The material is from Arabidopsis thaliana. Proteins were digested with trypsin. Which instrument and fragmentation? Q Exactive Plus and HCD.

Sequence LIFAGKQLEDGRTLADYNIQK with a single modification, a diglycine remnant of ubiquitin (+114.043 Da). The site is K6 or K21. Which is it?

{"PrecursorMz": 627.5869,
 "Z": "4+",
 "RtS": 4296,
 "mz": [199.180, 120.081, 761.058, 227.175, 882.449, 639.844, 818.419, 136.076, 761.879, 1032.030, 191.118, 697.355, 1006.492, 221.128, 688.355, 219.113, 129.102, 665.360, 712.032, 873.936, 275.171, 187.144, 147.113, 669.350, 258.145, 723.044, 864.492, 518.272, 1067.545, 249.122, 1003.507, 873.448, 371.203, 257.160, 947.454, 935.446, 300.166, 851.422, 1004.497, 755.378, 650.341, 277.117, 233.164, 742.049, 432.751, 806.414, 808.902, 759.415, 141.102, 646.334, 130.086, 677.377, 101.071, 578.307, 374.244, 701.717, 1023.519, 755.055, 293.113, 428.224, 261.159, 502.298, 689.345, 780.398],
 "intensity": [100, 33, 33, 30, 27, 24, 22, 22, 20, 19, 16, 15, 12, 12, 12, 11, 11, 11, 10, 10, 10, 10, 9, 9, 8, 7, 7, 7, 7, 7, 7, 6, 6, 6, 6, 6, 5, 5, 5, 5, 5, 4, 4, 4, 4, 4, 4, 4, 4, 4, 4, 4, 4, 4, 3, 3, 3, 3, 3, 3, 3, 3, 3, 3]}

Looking at y11 2+ at 639.844, y14 2+ at 818.419 and y15 2+ at 882.449, the match is with K6, not with K21. K6 is the site: LIFAGK[GG]QLEDGRTLADYNIQK.

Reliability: 99%
Peak annotations: a2 = 199.180; immonium F = 120.081; y19 3+ = 761.058; b2 = 227.175; y15 2+ = 882.449; y11 2+ = 639.844; y14 2+ = 818.419; immonium Y = 136.076; y13 2+ = 761.879; y17 2+ = 1032.030; internal FA-CO = 191.118; y12 2+ = 697.355; y17 3+ = 688.355; internal FA = 219.113; y1-H2O = 129.102; y5 = 665.360; y18 3+ = 712.032; y15-NH3 2+ = 873.936; y2 = 275.171; y1 = 147.113; b17 3+ = 669.350; y2-NH3 = 258.145; internal FAGK[GG] = 518.272; y18 2+ = 1067.545; y15-H2O 2+ = 873.448; internal K[GG]Q = 371.203; y2-H2O = 257.160; internal GK[GG] = 300.166; y7 = 851.422; internal IF-CO = 233.164; y1-NH3 = 130.086; immonium Q = 101.071; b3 = 374.244; y17-NH3 2+ = 1023.519; internal GK[GG]Q = 428.224; internal IF = 261.159; b5 = 502.298